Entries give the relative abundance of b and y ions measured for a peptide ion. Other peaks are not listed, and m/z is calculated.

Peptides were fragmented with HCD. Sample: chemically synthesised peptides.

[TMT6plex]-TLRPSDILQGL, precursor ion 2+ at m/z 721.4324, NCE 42
132.102 80 y1
189.123 60 y2
317.182 20 y3
331.218 50 b1
392.748 20 b5 2+
444.302 50 b2
450.261 999 b6 2+
506.803 140 b7 2+
563.345 120 b8 2+
600.403 40 b3
627.374 100 b9 2+
655.885 30 b10 2+
899.515 260 b6
1012.599 60 b7
1111.647 10 y10
1125.683 40 b8

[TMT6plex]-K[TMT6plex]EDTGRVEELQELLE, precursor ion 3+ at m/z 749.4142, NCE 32
148.060 161 y1
261.145 321 y2
358.739 18 b2 2+
416.252 161 b3 2+
573.338 54 b6 2+
687.393 36 b8 2+
744.414 36 y6
751.914 107 b9 2+
808.456 89 b10 2+
831.498 71 b3
872.486 232 b11 2+
937.007 999 b12 2+
993.549 410 b13 2+
1050.091 36 b14 2+

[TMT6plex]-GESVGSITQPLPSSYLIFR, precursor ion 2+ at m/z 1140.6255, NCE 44
175.119 579 y1
287.192 350 b1
322.187 180 y2
416.234 789 b2
435.271 130 y3
503.266 959 b3
548.355 70 y4
602.335 380 b4
659.356 539 b5
711.419 80 y5
746.388 999 b6
798.451 100 y6
859.472 370 b7
885.483 50 y7
960.520 270 b8
982.536 260 y8
1088.578 270 b9
1192.672 290 y10
1298.715 70 b11
1320.731 50 y11
1421.779 110 y12
1534.863 50 y13
1678.916 60 y15

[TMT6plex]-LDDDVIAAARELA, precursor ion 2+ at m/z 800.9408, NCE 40
203.139 60 y2
343.254 380 b1
458.281 420 b2
488.283 160 y4
559.320 90 y5
573.308 380 b3
630.357 70 y6
635.354 210 b10 2+
688.335 999 b4
699.875 50 b11 2+
701.394 160 y7
787.404 869 b5
814.478 100 y8
900.488 370 b6
913.547 490 y9
971.525 250 b7
1028.573 330 y10
1042.562 130 b8
1113.599 60 b9
1143.600 150 y11
1258.627 100 y12

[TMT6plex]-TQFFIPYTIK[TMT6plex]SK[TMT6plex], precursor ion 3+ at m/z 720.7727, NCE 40
331.218 330 b1
376.276 220 y1
410.786 70 y3 2+
459.276 589 b2
463.308 400 y2
467.328 100 y4 2+
517.852 120 y5 2+
599.384 50 y6 2+
606.345 829 b3
647.910 569 y7 2+
704.452 70 y8 2+
753.413 999 b4
777.987 20 y9 2+
820.566 200 y3
849.505 40 b10 2+
851.521 10 y10 2+
866.497 490 b5
893.021 10 b11 2+
933.650 80 y4
963.550 10 b6
1034.697 90 y5
1126.613 30 b7
1197.761 50 y6
1227.661 20 b8
1294.813 360 y7
1407.898 30 y8
1554.966 10 y9